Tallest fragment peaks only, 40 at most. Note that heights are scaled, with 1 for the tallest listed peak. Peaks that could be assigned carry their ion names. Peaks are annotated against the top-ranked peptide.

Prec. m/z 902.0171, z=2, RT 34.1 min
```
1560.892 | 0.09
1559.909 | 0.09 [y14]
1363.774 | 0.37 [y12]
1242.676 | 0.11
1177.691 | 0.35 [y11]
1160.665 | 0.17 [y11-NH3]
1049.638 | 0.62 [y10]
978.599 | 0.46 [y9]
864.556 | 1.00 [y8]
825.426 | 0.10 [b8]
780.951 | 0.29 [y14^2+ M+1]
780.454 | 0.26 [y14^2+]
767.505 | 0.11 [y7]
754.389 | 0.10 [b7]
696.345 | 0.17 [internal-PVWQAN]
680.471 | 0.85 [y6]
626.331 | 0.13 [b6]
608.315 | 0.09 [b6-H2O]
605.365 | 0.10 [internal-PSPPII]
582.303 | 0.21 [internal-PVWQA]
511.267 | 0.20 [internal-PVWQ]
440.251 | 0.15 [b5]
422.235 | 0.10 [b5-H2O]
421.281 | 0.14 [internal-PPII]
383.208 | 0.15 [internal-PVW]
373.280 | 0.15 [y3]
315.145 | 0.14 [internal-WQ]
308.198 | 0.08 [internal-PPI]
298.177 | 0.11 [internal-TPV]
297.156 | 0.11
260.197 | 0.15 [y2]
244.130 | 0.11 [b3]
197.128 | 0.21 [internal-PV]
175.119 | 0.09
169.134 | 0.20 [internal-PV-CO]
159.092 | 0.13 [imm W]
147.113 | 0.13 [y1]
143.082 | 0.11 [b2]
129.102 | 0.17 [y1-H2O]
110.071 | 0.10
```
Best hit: AATPVWQANPSPPIILK (0.99)
Modifications: none
Elemental formula: C85H135N21O22
Theoretical neutral mass: 1802.0091 Da
Error: +5.9 ppm
Species: Akkermansia muciniphila
Residues whose order the peaks leave open: P4-V5, P12-I14

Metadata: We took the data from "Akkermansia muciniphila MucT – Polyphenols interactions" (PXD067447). Taxon: Akkermansia muciniphila ATCC BAA-835. Cell pellets lysed by sonication in Tris buffer, proteins reduced, alkylated and trypsin digested; peptides analysed by nanoLC-MS/MS on an nLC1000 with an Orbitrap Exploris 480. Sample conditions: strain: MucT (ATCC BAA-835); material: cells; medium: basal medium; treatment: vehicle control; time: 12 h. The enzyme used for digestion was trypsin. Peptides were fragmented with HCD and the spectra were recorded on Orbitrap Exploris 480.